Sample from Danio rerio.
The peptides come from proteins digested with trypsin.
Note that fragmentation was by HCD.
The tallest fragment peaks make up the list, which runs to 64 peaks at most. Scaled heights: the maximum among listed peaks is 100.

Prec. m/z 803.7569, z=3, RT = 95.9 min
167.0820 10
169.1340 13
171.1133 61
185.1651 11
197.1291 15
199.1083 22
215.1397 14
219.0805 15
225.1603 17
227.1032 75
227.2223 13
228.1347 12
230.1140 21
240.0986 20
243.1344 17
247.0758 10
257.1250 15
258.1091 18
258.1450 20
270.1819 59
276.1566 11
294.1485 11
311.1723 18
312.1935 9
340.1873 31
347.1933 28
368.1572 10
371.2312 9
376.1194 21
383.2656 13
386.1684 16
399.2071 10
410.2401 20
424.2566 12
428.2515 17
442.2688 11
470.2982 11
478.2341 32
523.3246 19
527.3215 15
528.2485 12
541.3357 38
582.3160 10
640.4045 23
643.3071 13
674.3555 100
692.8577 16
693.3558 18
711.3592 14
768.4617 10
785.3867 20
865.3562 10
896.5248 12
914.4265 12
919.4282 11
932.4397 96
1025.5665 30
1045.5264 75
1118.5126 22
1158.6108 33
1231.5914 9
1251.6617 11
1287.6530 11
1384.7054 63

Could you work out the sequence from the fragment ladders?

From precursor m/z 803.7569 and charge 3+, the neutral mass comes to 2408.249 Da.

y ions, from the C-terminus, starting at water plus a proton (19.018):
y2 276.1566: +257.1388 = perhaps E + K, or R + T (order unknown)
y3 347.1933: +71.0367 = A
y4 478.2341: +131.0408 = M
y6 674.3555: +196.1214 = perhaps P + V (order unknown)
y8 932.4397: +258.0842 = perhaps E + E
y9 1045.5264: +113.0867 = L/I
y10 1158.6108: +113.0844 = L/I
y11 1287.6530: +129.0422 = E
y12 1384.7054: +97.0524 = P
Subtracting the last y ion from MH+: 1024.55 = an unassigned stretch

Starting from a proton (1.007), the b series reads from the N-terminus:
b2 171.1133: +170.1060 = perhaps A + V, or G + L/I (order unknown)
b3 270.1819: +99.0686 = V
b4 383.2656: +113.0837 = L/I
b5 470.2982: +87.0326 = S
b6 541.3357: +71.0375 = A
b7 640.4045: +99.0688 = V
b8 768.4617: +128.0572 = Q
b9 896.5248: +128.0631 = Q
b10 1025.5665: +129.0417 = E
b12 1251.6617: +226.0952 = perhaps E + P (order unknown)

The steps fix <gap 170.1060>VLSAVQQEPELL<gap 258.0842><gap 196.1214>MA<gap 257.1388>, where a mass stands for residues that they leave open. I and L are not distinguished.

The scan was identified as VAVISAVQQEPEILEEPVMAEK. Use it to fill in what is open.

170.1060: VA, 170.106 by calculation
258.0842: EE, 258.085 by calculation
196.1214: PV, 196.121 by calculation
257.1388: EK, 257.138 by calculation
Peptide mass: 2408.251 Da (calculated).

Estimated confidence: secure
Annotated peaks: 674.36 -> y6 | 932.44 -> y8 | 1045.53 -> y9 | 227.10 -> EP internal | 1384.71 -> y12 | 171.11 -> b2 | 270.18 -> b3 | 541.34 -> b6 | 1158.61 -> y10 | 478.23 -> y4 | 340.19 -> PEI internal | 1025.57 -> b10 | 347.19 -> y3 | 640.40 -> b7 | 199.11 -> EP-CO internal | 230.11 -> QE-CO internal | 785.39 -> y7-H2O | 240.10 -> QE-H2O internal | 258.15 -> y2-H2O | 523.32 -> b6-H2O | 258.11 -> QE internal | 693.36 -> y12 2+ isotope | 243.13 -> EI internal | 386.17 -> QQE internal | 692.86 -> y12 2+ | 257.13 -> QQ internal | 197.13 -> PV internal | 215.14 -> EI-CO internal | 711.36 -> PEILEE internal | 169.13 -> PV-CO internal | 383.27 -> b4 | 896.52 -> b9 | 914.43 -> y8-H2O | 528.25 -> PVMAE internal | 228.13 -> VQ internal | 1251.66 -> b12 | 470.30 -> b5 | 276.16 -> y2 | 1287.65 -> y11 | 768.46 -> b8 | 368.16 -> QQE-H2O internal | 399.21 -> PVMA internal | 582.32 -> PEILE internal | 371.23 -> AVIS internal